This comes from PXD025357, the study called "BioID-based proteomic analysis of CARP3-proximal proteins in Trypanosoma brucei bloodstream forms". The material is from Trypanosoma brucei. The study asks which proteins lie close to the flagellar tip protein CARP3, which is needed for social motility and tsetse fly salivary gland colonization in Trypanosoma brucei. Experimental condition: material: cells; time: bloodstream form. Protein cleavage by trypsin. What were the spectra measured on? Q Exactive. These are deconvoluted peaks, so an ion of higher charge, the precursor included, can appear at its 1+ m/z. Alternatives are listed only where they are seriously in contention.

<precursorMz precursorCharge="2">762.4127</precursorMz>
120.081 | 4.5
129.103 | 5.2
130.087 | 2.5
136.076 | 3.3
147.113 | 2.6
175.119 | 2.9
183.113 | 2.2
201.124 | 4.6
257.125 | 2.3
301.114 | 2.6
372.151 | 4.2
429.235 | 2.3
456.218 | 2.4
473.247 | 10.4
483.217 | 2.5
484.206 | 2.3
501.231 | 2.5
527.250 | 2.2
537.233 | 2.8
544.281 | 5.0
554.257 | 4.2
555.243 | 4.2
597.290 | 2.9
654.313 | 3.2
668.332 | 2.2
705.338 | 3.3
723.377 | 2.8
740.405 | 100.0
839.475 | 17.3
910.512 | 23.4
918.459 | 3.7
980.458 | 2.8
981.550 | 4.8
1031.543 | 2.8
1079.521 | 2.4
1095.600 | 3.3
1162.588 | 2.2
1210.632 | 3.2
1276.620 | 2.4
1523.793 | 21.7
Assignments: y1+ (175.119), y4+ (473.247), y5+ (544.281), y7+ (740.405), y8+ (839.475), y9+ (910.512), y10+ (981.550), y11+ (1095.600), b2+ (201.124), b4+ (429.235), y4-NH3+ (456.218), y7-NH3+ (723.377), b2-H2O+ (183.113), b6-NH3+ (597.290), b7-NH3+ (668.332), internal NAA (257.125), internal DNA (301.114), internal DNAA (372.151)
Proposed sequence: ISIDNAAVPVAPSNR
Reliability: very strong, 99%
Runners-up: none found
Modified residues: none | Elemental formula: C65H110N20O22 | Theoretical neutral mass: 1522.8104 Da | Error: +0.3 ppm | Explained intensity: 69% | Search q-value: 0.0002 | Source protein: U-box domain-containing protein (Tb03.25B21.20, Q57XK6) | Position in protein: 512-526 | Organism: Trypanosoma brucei | Measured neutral mass: 1522.811 Da | Order taken from the database: I1-S2, I3-D4, P9-V10, P12-N14